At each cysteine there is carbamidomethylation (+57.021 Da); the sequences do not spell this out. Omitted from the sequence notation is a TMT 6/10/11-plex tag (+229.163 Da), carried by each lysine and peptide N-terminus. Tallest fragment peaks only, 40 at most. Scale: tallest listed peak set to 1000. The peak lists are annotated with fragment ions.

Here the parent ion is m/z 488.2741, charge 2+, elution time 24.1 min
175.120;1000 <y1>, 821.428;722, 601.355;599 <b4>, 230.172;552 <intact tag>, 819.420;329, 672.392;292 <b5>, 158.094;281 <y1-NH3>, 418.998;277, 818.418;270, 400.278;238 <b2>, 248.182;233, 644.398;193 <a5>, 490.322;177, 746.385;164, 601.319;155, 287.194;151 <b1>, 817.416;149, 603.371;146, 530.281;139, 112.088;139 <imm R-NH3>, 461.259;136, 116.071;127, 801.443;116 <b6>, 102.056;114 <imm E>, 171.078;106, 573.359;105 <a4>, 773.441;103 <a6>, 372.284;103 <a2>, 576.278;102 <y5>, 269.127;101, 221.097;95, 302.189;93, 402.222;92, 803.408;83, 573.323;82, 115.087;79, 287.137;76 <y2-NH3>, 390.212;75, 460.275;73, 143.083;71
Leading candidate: GLSNAER
How sure: 95%
Bond coverage: 5 of 6; Protein: Suprabasin (SBSN, Q6UWP8); Taxon: Homo sapiens; Neutral mass: 974.534 Da

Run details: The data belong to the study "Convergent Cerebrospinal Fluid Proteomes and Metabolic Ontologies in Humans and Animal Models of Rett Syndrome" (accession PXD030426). The study's record names Homo sapiens and Rattus norvegicus. Protein digestion was performed with trypsin. The instrument was Orbitrap Fusion Lumos, and the fragmentation method was HCD.